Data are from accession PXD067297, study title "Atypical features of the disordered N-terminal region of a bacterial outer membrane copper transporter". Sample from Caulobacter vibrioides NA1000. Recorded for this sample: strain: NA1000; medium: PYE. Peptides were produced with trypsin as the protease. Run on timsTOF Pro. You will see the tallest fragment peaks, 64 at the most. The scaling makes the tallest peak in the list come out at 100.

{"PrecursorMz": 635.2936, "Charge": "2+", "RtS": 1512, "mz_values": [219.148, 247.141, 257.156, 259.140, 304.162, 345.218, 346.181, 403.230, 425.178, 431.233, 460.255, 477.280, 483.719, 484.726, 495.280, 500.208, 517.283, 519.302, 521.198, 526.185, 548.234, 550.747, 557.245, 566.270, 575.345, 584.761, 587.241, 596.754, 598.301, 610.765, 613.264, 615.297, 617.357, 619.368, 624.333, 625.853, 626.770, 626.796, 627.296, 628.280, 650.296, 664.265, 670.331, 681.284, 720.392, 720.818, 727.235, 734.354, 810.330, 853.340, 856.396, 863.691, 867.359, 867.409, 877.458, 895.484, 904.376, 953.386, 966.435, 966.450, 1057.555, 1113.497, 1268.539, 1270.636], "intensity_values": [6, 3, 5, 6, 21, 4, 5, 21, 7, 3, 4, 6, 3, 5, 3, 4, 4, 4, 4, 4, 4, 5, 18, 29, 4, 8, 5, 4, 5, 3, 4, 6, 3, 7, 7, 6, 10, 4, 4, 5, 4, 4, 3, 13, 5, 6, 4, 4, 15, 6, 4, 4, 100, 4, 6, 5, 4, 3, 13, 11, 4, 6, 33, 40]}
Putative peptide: GVFVGQ(deam)DGYGNR
P(correct): 0.99
Alternative assignments: none
Error: -4.7 ppm | Share of listed intensity explained: 47% | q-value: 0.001 | Precursor neutral mass: 1268.573 Da | Stretches of unproven order: G1-V2, G8-Y9, G10-R12
Assigned peaks: 219.148 [int. VF-CO], 247.141 [int. VF], 304.162 [b3], 346.181 [y3], 403.230 [b4], 425.178 [y8-H2O++], 460.255 [b5], 483.719 [y9++], 557.245 [y10++], 566.270 [y5], 664.265 [y6-NH3], 681.284 [y6], 810.330 [y7], 867.359 [y8], 966.435 [y9], 1113.497 [y10]